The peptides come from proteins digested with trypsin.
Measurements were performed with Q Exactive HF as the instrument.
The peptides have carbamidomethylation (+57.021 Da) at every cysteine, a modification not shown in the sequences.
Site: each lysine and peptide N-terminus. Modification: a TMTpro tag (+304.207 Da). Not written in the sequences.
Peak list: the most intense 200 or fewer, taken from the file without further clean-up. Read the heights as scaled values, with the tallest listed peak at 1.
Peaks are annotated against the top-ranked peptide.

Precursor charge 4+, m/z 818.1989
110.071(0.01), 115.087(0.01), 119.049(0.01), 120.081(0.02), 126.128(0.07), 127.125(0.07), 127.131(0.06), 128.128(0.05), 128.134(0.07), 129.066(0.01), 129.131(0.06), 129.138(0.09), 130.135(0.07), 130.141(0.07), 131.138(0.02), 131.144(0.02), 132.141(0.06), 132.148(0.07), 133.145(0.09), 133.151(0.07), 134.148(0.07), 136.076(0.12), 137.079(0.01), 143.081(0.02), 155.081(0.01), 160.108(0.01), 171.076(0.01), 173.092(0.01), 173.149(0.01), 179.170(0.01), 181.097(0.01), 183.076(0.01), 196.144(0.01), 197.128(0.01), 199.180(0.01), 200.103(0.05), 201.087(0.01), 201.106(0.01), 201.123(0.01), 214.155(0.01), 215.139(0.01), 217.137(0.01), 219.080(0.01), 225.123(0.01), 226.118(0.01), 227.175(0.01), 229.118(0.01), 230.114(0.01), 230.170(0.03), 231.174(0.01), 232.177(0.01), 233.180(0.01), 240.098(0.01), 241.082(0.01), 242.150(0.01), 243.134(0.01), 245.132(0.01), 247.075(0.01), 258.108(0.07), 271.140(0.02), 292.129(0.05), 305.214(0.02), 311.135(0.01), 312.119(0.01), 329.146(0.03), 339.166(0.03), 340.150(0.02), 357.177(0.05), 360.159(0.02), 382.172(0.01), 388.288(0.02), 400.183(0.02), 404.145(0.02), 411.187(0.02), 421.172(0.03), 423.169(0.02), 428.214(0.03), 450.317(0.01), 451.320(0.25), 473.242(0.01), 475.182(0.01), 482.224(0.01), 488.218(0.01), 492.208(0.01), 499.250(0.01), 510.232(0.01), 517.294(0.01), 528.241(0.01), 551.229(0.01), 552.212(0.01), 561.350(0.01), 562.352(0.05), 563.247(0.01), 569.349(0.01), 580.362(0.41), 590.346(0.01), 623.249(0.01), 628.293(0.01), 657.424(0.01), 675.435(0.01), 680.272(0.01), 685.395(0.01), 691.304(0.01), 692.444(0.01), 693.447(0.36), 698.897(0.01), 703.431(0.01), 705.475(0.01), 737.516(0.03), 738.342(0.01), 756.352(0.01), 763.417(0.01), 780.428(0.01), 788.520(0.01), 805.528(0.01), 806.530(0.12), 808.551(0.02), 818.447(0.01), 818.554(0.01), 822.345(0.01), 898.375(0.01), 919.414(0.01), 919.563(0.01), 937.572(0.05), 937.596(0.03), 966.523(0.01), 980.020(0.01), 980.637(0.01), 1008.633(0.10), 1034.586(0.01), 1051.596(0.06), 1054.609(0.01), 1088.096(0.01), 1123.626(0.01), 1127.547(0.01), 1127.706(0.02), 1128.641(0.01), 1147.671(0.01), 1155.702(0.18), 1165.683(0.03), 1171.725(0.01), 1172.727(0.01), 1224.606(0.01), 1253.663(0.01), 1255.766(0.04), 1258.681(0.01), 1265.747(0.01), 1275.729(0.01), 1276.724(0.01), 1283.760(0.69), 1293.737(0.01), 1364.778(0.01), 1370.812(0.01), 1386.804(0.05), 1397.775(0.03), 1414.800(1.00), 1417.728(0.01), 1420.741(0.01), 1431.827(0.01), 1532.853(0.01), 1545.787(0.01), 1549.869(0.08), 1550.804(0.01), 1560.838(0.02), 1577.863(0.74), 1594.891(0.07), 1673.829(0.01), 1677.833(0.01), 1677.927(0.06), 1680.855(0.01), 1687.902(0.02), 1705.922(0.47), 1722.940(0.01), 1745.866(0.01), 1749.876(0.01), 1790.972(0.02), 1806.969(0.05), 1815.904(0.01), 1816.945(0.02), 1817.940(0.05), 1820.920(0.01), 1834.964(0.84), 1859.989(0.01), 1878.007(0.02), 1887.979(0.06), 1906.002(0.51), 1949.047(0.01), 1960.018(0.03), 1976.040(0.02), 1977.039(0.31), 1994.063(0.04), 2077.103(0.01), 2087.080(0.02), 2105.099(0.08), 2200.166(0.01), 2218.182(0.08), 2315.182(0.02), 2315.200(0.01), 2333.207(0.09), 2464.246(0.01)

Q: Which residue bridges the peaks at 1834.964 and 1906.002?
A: The peaks are 71.038 apart, matching alanine (A) with residue mass 71.037.

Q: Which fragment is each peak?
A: y1 = 451.320, y2 = 580.362, y3 = 693.447, y4 = 806.530, y5 = 937.572, y7 = 1165.683, y8 = 1293.737, y9 = 1364.778, b1 = 737.516, b2 = 808.551, b3 = 937.596, b4 = 1008.633, b5 = 1155.702, b6 = 1283.760, b7 = 1414.800, b8 = 1577.863, b9 = 1705.922, b10 = 1834.964, b11 = 1906.002, b12 = 1977.039, b13 = 2105.099, b14 = 2218.182, b15 = 2333.207, b16 = 2464.246, y2-H2O = 562.352, y3-H2O = 675.435, y4-H2O = 788.520, y5-H2O = 919.563, y6-H2O = 1034.586, y7-H2O = 1147.671, y8-H2O = 1275.729, y8-NH3 = 1276.724, b5-H2O++ = 569.349, b6-H2O = 1265.747, b7-NH3 = 1397.775, b7-H2O++ = 698.897, b8-NH3 = 1560.838, b8-H2O++ = 780.428, b9-H2O = 1687.902, b10-H2O = 1816.945, b10-NH3 = 1817.940, b11-H2O = 1887.979, b12-NH3 = 1960.018, b12-H2O++ = 980.020, b13-H2O = 2087.080, b14-H2O = 2200.166, b15-H2O = 2315.182, a4 = 980.637, a5 = 1127.706, a6 = 1255.766, a7 = 1386.804, a8 = 1549.869, a9 = 1677.927, a10 = 1806.969, a11 = 1878.007, a12 = 1949.047, a13 = 2077.103, AA-CO internal = 115.087, AA internal = 143.081, AE-CO internal = 173.092, AE-H2O internal = 183.076, LL-CO internal = 199.180, AQ internal = 200.103, AE internal = 201.087, LD-CO internal = 201.123, QL-CO internal = 214.155, LE-CO internal = 215.139, ML-CO internal = 217.137, DM-CO internal = 219.080, LE-H2O internal = 225.123, LL internal = 227.175, LD internal = 229.118, QE-CO internal = 230.114, QE-H2O internal = 240.098, QL internal = 242.150, LE internal = 243.134, ML internal = 245.132, DM internal = 247.075, QE internal = 258.108, AAQ internal = 271.140, YQ internal = 292.129, QEA-H2O internal = 311.135, QEA internal = 329.146, QLD internal = 357.177, LDM internal = 360.159, QEAA internal = 400.183, YQE internal = 421.172, QMY internal = 423.169, AQLD internal = 428.214, LDML internal = 473.242, QLDM internal = 488.218, YQEA internal = 492.208, QMYQ internal = 551.229, MYQE internal = 552.212, immonium F = 120.081, immonium Y = 136.076, intact tag = 305.214, tag reporter = 126.128, tag reporter = 127.125, tag reporter = 127.131, tag reporter = 128.128, tag reporter = 128.134, tag reporter = 129.131, tag reporter = 129.138, tag reporter = 130.135, tag reporter = 130.141, tag reporter = 131.138, tag reporter = 131.144, tag reporter = 132.141, tag reporter = 132.148, tag reporter = 133.145, tag reporter = 133.151, tag reporter = 134.148, immonium Y isotope = 137.079, AQ internal isotope = 201.106

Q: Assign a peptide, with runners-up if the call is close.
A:
  KAEAFQMYQEAAQLDMLLEK [99%]

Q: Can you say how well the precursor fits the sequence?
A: Error +0.2 ppm vs. calculated m/z 818.1987.

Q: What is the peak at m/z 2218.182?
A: m/z: 2218.182 | Ion: b14 | Description: the first 14 residues (KAEAFQMYQEAAQL), charge 1+

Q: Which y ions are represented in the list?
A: y1, y2, y3, y4, y5, y7, y8 and y9.

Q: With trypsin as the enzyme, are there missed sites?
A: Yes; the enzyme missed 1, after K1.